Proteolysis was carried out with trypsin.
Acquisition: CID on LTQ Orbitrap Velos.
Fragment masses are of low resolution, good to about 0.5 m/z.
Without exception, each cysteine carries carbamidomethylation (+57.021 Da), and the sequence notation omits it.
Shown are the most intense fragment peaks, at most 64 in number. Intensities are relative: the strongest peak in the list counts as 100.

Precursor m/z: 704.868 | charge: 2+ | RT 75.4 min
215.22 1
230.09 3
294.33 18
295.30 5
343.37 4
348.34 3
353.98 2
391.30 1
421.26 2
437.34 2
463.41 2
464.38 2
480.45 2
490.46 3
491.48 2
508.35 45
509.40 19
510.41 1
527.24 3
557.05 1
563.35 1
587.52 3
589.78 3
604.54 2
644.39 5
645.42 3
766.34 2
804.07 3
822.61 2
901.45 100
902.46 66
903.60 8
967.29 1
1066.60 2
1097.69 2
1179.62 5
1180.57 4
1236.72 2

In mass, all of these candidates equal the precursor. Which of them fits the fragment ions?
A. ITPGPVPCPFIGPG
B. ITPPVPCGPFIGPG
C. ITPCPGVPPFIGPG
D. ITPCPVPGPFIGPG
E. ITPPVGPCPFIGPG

Answer: B
Matched b and y ions stand at 10 for A, 14 for B, 10 for C, 11 for D and 12 for E.

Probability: 99%
Annotation: b2 (215.22), y3 (230.09), b3-H2O (294.33), y4 (343.37), b4-H2O (391.30), b5 (508.35), b5 M+1 (509.40), y7 (644.39), y7 M+1 (645.42), b8 (822.61), y9 (901.45), y9 M+1 (902.46), b10 (1066.60), y11 (1097.69), b11 (1179.62), b11 M+1 (1180.57), b12 (1236.72)